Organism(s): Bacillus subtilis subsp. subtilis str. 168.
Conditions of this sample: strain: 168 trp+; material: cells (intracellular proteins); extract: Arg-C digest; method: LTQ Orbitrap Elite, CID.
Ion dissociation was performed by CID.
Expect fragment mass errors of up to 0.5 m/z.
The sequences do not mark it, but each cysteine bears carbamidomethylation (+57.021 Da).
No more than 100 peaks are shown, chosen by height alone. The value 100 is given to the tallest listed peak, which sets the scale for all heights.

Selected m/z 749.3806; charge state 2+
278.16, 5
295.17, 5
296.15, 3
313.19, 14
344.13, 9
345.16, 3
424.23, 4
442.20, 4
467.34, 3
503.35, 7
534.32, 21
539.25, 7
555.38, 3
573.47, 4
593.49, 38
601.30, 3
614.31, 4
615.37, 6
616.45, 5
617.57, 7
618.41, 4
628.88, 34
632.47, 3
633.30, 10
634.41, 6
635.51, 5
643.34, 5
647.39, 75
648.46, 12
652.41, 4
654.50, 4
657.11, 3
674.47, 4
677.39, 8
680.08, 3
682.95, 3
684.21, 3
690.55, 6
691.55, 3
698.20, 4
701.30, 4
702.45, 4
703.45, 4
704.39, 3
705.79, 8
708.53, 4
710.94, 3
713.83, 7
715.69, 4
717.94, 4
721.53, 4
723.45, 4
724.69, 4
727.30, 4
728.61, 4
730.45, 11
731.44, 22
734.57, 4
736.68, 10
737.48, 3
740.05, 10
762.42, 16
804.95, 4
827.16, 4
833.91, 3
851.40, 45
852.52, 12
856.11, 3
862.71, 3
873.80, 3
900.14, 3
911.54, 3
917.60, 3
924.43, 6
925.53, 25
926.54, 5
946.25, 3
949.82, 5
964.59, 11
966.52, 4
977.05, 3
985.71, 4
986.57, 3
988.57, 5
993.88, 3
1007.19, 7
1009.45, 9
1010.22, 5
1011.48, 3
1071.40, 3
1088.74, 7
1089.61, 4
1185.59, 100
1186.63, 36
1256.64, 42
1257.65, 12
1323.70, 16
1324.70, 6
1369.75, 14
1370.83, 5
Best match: KLAPYYDLPFDR
Conf.: 0.90
Modified residues: none | Formula: C72H104N16O19 | Theoretical neutral mass: 1496.7664 Da | Precursor error: -13.2 ppm | Share of listed intensity explained: 59% | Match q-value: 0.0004 | Protein match: Probable glycine dehydrogenase (decarboxylating) subunit 2 (gcvPB, P54377) | Residues: 366-377 | Taxon: Bacillus subtilis | Residues whose order the peaks leave open: P4-Y5, P9-D11
Fragment ions: b3-18 (295.17); b3 (313.19); y4 (534.32); b5-18 (555.38); b5 (573.47); y9^2+ (593.49); y10^2+ (628.88); y5 (647.39); y5 iso1 (648.46); y6 (762.42); b7 (851.40); b7 iso1 (852.52); y7 (925.53); y7 iso1 (926.54); b8 (964.59); y9 (1185.59); y9 iso1 (1186.63); y10 (1256.64); y10 iso1 (1257.65); b11 (1323.70); b11 iso1 (1324.70); y11 (1369.75); y11 iso1 (1370.83)